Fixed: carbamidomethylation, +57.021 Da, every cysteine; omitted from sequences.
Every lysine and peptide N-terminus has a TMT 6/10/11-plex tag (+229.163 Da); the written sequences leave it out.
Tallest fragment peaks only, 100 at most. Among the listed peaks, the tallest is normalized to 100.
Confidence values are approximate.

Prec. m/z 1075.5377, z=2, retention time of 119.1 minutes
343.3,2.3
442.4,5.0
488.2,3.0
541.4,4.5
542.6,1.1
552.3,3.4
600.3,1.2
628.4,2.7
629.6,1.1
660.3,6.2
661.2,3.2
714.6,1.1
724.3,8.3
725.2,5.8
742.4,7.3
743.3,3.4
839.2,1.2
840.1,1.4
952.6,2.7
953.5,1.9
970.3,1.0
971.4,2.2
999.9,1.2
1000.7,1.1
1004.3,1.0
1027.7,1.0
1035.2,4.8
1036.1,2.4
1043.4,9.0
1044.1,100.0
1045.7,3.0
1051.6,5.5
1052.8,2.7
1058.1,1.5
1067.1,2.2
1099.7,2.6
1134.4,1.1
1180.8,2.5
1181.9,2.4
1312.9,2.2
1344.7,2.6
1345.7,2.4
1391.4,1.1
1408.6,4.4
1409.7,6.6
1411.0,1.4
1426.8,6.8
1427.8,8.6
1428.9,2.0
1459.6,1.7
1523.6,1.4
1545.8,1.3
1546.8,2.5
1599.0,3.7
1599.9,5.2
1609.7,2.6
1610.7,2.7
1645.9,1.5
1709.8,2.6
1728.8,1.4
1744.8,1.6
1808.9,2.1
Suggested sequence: IVVSNPIVEMDGDEM(+15.99)TR, probability 0.99
Chemical formula: C87[13C]4H153N22[15N]O32S2; Precursor mass error: +0.5 ppm; Explained intensity: 29%; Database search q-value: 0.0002; Residues whose order the peaks leave open: P6-I7, M10-D11, G12-D13, E14-R17
Labelled peaks: 343.3 b1, 442.4 b2, 541.4 b3, 542.6 b3 iso1, 552.3 y4, 628.4 b4, 629.6 b4 iso1, 724.3 y6, 742.4 b5, 743.3 b5 iso1, 952.6 b7, 953.5 b7 iso1, 1051.6 b8, 1180.8 b9, 1408.6 y12, 1409.7 b11-NH3, 1426.8 b11, 1599.0 b13, 1609.7 y14, 1610.7 y14 iso1, 1709.8 b14-H2O

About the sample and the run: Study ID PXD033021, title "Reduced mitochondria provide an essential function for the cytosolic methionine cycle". Species sampled: Paratrimastix pyriformis. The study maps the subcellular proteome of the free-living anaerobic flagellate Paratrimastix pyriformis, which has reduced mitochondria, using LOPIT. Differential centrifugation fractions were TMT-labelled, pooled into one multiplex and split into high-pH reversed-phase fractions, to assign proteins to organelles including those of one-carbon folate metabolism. Recorded for this sample: material: cells; tmt channels: differential centrifugation subcellular fractions (LOPIT). The sample was digested using trypsin. Instrument = Orbitrap Fusion; fragmentation = CID. The fragment scans are low resolution (about ±0.5 m/z).